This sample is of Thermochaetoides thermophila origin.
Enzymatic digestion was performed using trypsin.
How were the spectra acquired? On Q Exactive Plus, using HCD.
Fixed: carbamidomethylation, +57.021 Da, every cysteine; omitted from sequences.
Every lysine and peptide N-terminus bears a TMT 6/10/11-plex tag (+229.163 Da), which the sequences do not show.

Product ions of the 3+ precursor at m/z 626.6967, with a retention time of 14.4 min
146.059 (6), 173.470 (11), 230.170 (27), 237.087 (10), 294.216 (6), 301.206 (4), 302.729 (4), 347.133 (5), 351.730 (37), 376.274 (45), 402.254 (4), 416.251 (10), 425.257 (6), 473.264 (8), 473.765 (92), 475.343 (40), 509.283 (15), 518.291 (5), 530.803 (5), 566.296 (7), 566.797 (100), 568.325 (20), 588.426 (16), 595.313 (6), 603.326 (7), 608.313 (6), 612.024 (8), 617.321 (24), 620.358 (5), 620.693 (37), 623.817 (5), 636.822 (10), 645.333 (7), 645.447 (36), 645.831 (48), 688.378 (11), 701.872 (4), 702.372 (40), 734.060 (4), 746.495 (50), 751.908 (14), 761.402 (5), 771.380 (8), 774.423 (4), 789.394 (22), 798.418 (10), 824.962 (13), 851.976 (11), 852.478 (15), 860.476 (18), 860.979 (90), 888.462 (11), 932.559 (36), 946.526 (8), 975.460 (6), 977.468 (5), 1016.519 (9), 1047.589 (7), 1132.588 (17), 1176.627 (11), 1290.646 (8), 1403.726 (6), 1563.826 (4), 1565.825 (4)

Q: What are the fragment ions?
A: y1+ +K (376.27), y2+ +V (475.34), y3+ +L (588.43), y4+ +G (645.45), y5+ +T (746.50), y7+ +AD (932.56), y8+ +D (1047.59), y9+ +E (1176.63), b1++ +K (294.22), b2++ +D (351.73), b3++ +E (416.25), b4+ +D (946.53), b4++ (473.77), b5++ +A (509.28), b6+ +D (1132.59), b6++ (566.80), b7++ +T (617.32), b8+ +G (1290.65), b8++ (645.83), b9+ +L (1403.73), b9++ (702.37), b10++ +V (751.91), b7-H2O++ (608.31), b8-H2O++ (636.82), parent-H2O+++ (620.69), intact tag (230.17)

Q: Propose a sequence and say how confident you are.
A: KDEDADTGLVK
How sure: near certain
Also possible: -

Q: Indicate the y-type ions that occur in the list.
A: y1, y2, y3, y4, y5, y7, y8 and y9.

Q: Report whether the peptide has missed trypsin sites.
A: 1 skipped, after K1.

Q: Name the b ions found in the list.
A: b1, b2, b3, b4, b5, b6, b7, b8, b9 and b10.

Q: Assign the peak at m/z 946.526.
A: The peak at m/z 946.526 is assigned to b4+, which represents the first 4 residues (KDED), charge 1+.